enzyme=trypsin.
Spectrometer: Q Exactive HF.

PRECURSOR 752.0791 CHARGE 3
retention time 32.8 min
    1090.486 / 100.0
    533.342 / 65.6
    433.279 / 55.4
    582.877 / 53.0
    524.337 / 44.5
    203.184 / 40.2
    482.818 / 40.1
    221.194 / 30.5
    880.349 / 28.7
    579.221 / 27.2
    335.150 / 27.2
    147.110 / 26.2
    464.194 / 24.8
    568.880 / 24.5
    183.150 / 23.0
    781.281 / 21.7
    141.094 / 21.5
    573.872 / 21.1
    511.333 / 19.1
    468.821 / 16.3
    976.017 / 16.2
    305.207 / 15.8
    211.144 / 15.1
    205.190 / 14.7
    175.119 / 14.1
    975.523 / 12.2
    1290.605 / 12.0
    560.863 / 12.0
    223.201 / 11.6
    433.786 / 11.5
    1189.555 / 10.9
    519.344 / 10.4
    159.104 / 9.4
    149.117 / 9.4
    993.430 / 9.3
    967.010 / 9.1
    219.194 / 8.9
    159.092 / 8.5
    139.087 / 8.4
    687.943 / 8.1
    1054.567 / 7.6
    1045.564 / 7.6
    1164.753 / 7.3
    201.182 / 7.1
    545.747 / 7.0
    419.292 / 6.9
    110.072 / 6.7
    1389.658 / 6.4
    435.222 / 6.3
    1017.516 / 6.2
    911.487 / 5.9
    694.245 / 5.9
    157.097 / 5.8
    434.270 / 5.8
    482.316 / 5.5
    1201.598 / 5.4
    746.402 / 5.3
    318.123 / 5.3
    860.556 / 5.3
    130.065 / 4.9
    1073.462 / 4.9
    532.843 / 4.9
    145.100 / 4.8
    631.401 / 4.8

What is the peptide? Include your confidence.
(itraq8)-QK(itraq8)VTVPIVSDDEC(cam)R
Chance of being right: 0.99

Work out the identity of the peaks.
175.119 [y1], 183.150 [int. PI-CO], 211.144 [int. PI], 318.123 [y2-NH3], 335.150 [y2], 433.279 [b1], 464.194 [y3], 482.818 [b3(2+)], 524.337 [b4-H2O(2+)], 533.342 [b4(2+)], 545.747 [y9(2+)], 573.872 [b5-H2O(2+)], 579.221 [y4], 582.877 [b5(2+)], 631.401 [b6(2+)], 687.943 [b7(2+)], 694.245 [y5], 746.402 [p-NH3(3+)], 781.281 [y6], 880.349 [y7], 911.487 [y13(2+)], 993.430 [y8], 1073.462 [y9-NH3], 1090.486 [y9], 1164.753 [b5], 1189.555 [y10], 1290.605 [y11], 1389.658 [y12]

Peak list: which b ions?
b1, b3, b4, b5, b6 and b7.